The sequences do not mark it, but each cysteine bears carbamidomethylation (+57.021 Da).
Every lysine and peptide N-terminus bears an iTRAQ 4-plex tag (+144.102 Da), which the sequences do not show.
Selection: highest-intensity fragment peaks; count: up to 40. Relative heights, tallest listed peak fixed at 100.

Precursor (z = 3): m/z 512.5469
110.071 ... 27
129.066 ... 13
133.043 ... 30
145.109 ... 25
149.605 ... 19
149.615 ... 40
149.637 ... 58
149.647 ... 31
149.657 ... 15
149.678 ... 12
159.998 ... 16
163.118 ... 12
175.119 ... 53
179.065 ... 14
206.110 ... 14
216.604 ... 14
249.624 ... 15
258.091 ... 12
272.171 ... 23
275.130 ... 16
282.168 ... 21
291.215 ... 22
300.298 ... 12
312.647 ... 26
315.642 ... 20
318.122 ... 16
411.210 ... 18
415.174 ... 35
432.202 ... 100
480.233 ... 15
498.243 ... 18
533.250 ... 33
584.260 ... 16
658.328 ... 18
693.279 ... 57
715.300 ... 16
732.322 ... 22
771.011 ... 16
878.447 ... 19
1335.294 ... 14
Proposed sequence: HESCGQCTPCR - 99%
Mods: only the fixed ones | Error: -0.5 ppm | Share of listed intensity explained: 53% | Cleavages seen: 8 of 10 | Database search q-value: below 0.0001 | Protein match: NADH dehydrogenase [ubiquinone] flavoprotein 1, mitochondrial (Ndufv1, Q91YT0) | Location: 376-386 | Species: Mus musculus
Peak annotations: y1 (175.119); y3 (432.202); y3(2+) (216.604); y4 (533.250); y5 (693.279); b1 (282.168); b2 (411.210); b2(2+) (206.110); b3 (498.243); b3(2+) (249.624); b5 (715.300); y2-NH3 (318.122); y3-NH3 (415.174); b3-H2O (480.233); int(PC) (258.091); imm. H (110.071); imm. C(cam) (133.043); intact tag (145.109)

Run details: The sample originates from Mus musculus. Experimental condition: material: sperm; itraq mix: Cmtm4 knockout and wild type. The proteins were cleaved with trypsin. Instrument used: Q Exactive.